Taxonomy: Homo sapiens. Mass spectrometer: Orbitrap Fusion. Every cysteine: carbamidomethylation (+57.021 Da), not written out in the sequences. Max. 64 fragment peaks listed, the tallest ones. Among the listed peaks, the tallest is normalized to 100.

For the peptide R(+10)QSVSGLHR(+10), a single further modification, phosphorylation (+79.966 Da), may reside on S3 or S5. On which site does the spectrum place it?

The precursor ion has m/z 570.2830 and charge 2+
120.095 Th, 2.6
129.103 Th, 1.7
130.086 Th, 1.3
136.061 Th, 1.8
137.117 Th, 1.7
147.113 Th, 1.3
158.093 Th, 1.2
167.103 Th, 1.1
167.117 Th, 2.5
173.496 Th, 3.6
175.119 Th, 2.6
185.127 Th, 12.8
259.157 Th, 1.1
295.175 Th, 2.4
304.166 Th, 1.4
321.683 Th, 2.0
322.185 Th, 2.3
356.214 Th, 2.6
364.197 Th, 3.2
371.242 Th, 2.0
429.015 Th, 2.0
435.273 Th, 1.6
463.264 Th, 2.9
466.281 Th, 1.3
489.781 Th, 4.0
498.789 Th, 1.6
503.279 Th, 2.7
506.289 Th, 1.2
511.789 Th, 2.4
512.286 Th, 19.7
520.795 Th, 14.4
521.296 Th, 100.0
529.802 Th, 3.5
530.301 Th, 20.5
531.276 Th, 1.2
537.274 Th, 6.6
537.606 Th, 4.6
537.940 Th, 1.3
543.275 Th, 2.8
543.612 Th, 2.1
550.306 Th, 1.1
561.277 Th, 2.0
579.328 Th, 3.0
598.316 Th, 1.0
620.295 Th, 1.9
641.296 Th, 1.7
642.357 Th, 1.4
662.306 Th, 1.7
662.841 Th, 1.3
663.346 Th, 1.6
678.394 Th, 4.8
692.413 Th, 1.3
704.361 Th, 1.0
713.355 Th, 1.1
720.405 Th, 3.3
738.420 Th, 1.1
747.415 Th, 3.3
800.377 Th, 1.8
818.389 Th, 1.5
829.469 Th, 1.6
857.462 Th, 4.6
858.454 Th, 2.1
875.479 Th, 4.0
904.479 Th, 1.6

The modification sits at S3, so the peptide is R(+10)QS(ph)VSGLHR(+10). Looking at y5 at 579.328 and y6 at 678.394, the match is with S3, not with S5.

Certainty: very strong
Assignments: 521.296 [precursor-H3PO4^2+]; 185.127 [y1]; 678.394 [y6]; 857.462 [b8-H3PO4]; 875.479 [y8-H3PO4]; 720.405 [b7-H3PO4]; 747.415 [y7-H3PO4]; 364.197 [b3-H3PO4]; 579.328 [y5]; 463.264 [b4-H3PO4]; 167.117 [y1-H2O]; 295.175 [b2]; 322.185 [y2]; 858.454 [b8-H3PO4 isotope]; 561.277 [precursor-H2O^2+]; 800.377 [b7-H2O]; 435.273 [y3]; 818.389 [b7]; 304.166 [b6-H3PO4^2+]; 550.306 [b5-H3PO4]